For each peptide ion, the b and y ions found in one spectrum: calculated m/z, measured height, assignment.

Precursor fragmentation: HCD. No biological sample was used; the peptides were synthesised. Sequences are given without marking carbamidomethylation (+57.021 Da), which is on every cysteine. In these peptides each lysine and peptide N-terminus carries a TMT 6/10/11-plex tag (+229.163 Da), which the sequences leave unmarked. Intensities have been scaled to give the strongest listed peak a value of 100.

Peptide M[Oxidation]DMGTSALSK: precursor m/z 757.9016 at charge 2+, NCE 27
492.233 (100) (b(2)),
376.276 (82) (y(1)),
1023.571 (78) (y(8)),
463.308 (70) (y(2)),
892.530 (48) (y(7)),
377.206 (46) (b(1)),
734.461 (45) (y(5)),
1138.598 (38) (y(9)),
623.273 (30) (b(3)),
576.392 (29) (y(3)),
647.429 (29) (y(4)),
835.509 (23) (y(6)),
781.342 (16) (b(5)),
1052.495 (16) (b(8)),
868.374 (10) (b(6)),
939.411 (9) (b(7)),
680.294 (8) (b(4))

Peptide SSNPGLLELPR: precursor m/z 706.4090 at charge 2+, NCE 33
385.256 (100) (y(3)),
518.277 (98) (b(3)),
1027.562 (74) (b(8)),
894.541 (72) (y(8)),
785.435 (63) (b(6)),
272.172 (45) (y(2)),
317.202 (33) (b(1)),
672.351 (31) (b(5)),
175.119 (30) (y(1)),
404.234 (28) (b(2)),
1140.646 (28) (b(9)),
898.520 (26) (b(7)),
1095.616 (25) (y(10)),
1008.584 (17) (y(9)),
627.382 (10) (y(5)),
797.488 (9) (y(7)),
740.466 (5) (y(6)),
615.330 (4) (b(4))

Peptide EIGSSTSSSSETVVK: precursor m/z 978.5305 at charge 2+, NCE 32
376.276 (100) (y(1)),
359.213 (65) (b(1)),
475.344 (55) (y(2)),
472.297 (45) (b(2)),
1484.764 (39) (y(13)),
1580.785 (37) (b(14)),
675.460 (27) (y(4)),
1481.717 (27) (b(13)),
1152.631 (26) (y(9)),
1597.848 (26) (y(14)),
616.350 (24) (b(4)),
529.318 (21) (b(3)),
891.462 (21) (b(7)),
1281.601 (21) (b(11)),
574.413 (19) (y(3)),
703.382 (19) (b(5)),
1382.648 (19) (b(12)),
1253.679 (17) (y(10)),
1340.711 (14) (y(11)),
1427.743 (11) (y(12)),
799.428 (6) (y(14)^2+)

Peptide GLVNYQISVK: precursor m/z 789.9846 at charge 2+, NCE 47
287.192 (100) (b(1)),
400.276 (90) (b(2)),
613.387 (58) (b(4)),
499.344 (39) (b(3)),
376.276 (36) (y(1)),
562.376 (20) (y(3)),
776.450 (15) (b(5)),
475.344 (12) (y(2)),
904.509 (12) (b(6)),
675.460 (7) (y(4)),
803.519 (2) (y(5)),
1017.593 (2) (b(7)),
1104.625 (1) (b(8))

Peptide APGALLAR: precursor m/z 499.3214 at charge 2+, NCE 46
526.319 (100) (b(4)),
175.119 (91) (y(1)),
301.207 (63) (b(1)),
639.403 (47) (b(5)),
697.436 (39) (y(7)),
455.282 (28) (b(3)),
246.156 (13) (y(2)),
600.383 (13) (y(6)),
359.240 (8) (y(3)),
472.324 (6) (y(4)),
543.361 (6) (y(5)),
752.487 (5) (b(6)),
398.260 (3) (b(2)),
349.221 (2) (y(7)^2+)

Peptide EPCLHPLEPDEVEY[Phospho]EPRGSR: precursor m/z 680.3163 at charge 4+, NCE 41
616.296 (100) (b(3)),
729.380 (80) (b(4)),
359.213 (79) (b(1)),
286.667 (45) (y(5)^2+),
433.723 (33) (b(5)^2+),
319.172 (29) (y(3)),
572.326 (28) (y(5)),
175.119 (26) (y(1)),
866.439 (25) (b(5)),
757.320 (22) (y(12)^2+),
472.703 (15) (y(7)^2+),
603.313 (13) (b(8)^2+),
456.266 (11) (b(2)),
586.758 (11) (y(9)^2+),
651.280 (10) (y(10)^2+),
1073.441 (10) (y(8)),
944.399 (9) (y(7)),
351.188 (8) (y(6)^2+),
537.224 (6) (y(8)^2+),
538.792 (6) (b(7)^2+),
1172.510 (6) (y(9)),
482.250 (5) (b(6)^2+),
773.874 (5) (b(11)^2+),
262.151 (4) (y(2)),
926.909 (4) (y(15)^2+),
878.383 (3) (y(14)^2+)

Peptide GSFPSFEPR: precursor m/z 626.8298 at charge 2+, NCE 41
272.172 (100) (y(2)),
521.292 (41) (b(3)),
175.119 (37) (y(1)),
374.224 (28) (b(2)),
705.377 (26) (b(5)),
732.367 (9) (y(6)),
287.192 (8) (b(1)),
852.445 (8) (b(6)),
981.488 (7) (b(7)),
618.345 (3) (b(4)),
548.283 (2) (y(4)),
635.315 (2) (y(5)),
879.436 (2) (y(7)),
966.468 (2) (y(8))

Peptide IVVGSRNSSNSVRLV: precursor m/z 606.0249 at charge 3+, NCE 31
737.410 (100) (y(14)^2+),
421.276 (52) (b(6)^2+),
665.867 (52) (b(11)^2+),
343.254 (43) (b(1)),
715.402 (35) (b(12)^2+),
231.170 (32) (y(2)),
622.351 (32) (b(10)^2+),
442.323 (28) (b(2)),
541.391 (25) (b(3)),
975.522 (25) (y(9)),
687.415 (22) (y(6)),
774.447 (20) (y(7)),
687.876 (19) (y(13)^2+),
118.086 (17) (y(1)),
861.479 (17) (y(8)),
638.342 (16) (y(12)^2+),
478.298 (14) (b(7)^2+),
598.413 (13) (b(4)),
685.445 (13) (b(5)),
387.271 (12) (y(3)),
521.814 (7) (b(8)^2+)